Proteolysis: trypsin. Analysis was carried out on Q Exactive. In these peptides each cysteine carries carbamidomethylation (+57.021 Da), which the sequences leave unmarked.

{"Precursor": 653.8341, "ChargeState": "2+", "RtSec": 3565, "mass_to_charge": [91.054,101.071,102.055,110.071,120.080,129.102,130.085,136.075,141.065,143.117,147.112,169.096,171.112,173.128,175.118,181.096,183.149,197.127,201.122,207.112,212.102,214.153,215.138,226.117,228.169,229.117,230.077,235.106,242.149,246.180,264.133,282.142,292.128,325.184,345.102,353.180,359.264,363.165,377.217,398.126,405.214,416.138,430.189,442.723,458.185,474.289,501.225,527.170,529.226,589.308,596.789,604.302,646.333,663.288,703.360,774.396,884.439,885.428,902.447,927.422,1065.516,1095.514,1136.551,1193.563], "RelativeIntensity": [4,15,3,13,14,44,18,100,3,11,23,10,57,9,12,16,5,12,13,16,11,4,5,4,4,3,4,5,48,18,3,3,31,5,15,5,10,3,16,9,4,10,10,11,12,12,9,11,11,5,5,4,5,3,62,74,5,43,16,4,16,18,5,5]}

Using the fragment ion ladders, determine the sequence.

The precursor at m/z 653.8341 with charge 2+ has a neutral mass of 1305.654 Da.

Stepping through the y ions from the C-terminus, beginning from water plus a proton (19.018):
y1 147.112: +128.094 = K
y2 246.180: +99.068 = V
y3 359.264: +113.084 = L/I
y4 474.289: +115.025 = D
y6 646.333: +172.044 = perhaps D + G (order unknown)
y7 703.360: +57.027 = G
y8 774.396: +71.036 = A
y9 902.447: +128.051 = Q
y10 1065.516: +163.069 = Y
y11 1136.551: +71.035 = A
y12 1193.563: +57.012 = G
MH+ exceeds the last y ion by 113.10, corresponding to L/I

b fragments, read from the N-terminus, starting with one proton (1.007):
b2 171.112: +170.105 = perhaps A + V, or G + L/I (order unknown)
b3 242.149: +71.037 = A
b4 405.214: +163.065 = Y
b6 604.302: +199.088 = perhaps A + Q (order unknown)

Result: LGAYQAG[gap 172.044]DLVK, incomplete where a mass is shown. Each L may be isoleucine.

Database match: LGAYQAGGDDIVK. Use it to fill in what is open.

172.044 Da is GD, whose residues add up to 172.048.
Total: 1305.656 Da calculated, 1305.654 Da from the precursor.

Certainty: secure
Identified fragments: 101.071 (imm Q), 129.102 (y1-18), 130.085 (y1-17), 136.075 (imm Y), 143.117 (a2), 147.112 (y1), 171.112 (b2), 201.122 (internal DI-28), 207.112 (internal AY-28), 214.153 (a3), 228.169 (y2-18), 229.117 (internal DI), 230.077 (internal GGD), 235.106 (internal AY), 242.149 (b3), 246.180 (y2), 264.133 (internal YQ-28), 292.128 (internal YQ), 345.102 (internal GGDD), 359.264 (y3), 363.165 (internal AYQ), 377.217 (a4), 405.214 (b4), 442.723 (y9-18^2), 474.289 (y4), 604.302 (b6), 646.333 (y6), 703.360 (y7), 774.396 (y8), 884.439 (y9-18), 885.428 (y9-17), 902.447 (y9), 1065.516 (y10), 1136.551 (y11), 1193.563 (y12)